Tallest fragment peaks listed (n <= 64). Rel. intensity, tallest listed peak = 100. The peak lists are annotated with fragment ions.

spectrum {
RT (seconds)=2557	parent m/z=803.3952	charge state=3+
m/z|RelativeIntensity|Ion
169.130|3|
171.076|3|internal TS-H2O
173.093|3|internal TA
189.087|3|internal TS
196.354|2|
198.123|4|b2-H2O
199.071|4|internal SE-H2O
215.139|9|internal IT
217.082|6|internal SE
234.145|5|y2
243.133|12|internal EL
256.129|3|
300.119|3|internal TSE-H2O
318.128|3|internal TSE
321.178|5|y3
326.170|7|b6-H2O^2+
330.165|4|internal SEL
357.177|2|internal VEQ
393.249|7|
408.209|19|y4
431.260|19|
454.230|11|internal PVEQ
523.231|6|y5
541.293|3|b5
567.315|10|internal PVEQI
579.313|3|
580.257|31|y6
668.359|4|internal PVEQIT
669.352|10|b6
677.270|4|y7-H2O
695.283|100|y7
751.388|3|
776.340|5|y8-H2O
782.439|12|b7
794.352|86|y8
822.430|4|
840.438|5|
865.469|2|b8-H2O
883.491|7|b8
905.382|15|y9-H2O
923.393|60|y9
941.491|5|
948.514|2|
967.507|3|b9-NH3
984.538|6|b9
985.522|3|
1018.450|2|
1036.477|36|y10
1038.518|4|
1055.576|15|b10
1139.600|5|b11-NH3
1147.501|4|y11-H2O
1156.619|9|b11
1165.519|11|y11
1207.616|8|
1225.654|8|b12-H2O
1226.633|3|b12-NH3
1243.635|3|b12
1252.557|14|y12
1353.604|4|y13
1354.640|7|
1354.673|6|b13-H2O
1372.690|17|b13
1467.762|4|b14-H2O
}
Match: SKPVEQITTATSELEVN[+0.9840]GDSSSK
Conf.: very high, 98%
Mods: deamidation on N17; Elemental formula: C99H166N26O43; Monoisotopic mass: 2407.1602 Da; Mass error: +1.5 ppm; Explained intensity: 88%; Backbone bonds with an ion: 17 of 22; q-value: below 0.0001; Protein: UBR-type domain-containing protein (SMACR_05563, A0A8S8ZZ69); Location: 324-346; Precursor neutral mass: 2407.164 Da; Residues whose order the peaks leave open: S1-E5, S22-K23

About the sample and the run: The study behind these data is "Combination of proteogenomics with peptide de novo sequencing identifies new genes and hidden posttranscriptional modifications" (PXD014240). Taxonomy: Sordaria macrospora. The sample: strain: R19027 (wild type); genotype: wild type; genome: PRJNA391581; material: mycelium; time: 7 days; medium: BMM liquid medium; method: trypsin digestion, pH 8. Proteolysis: trypsin.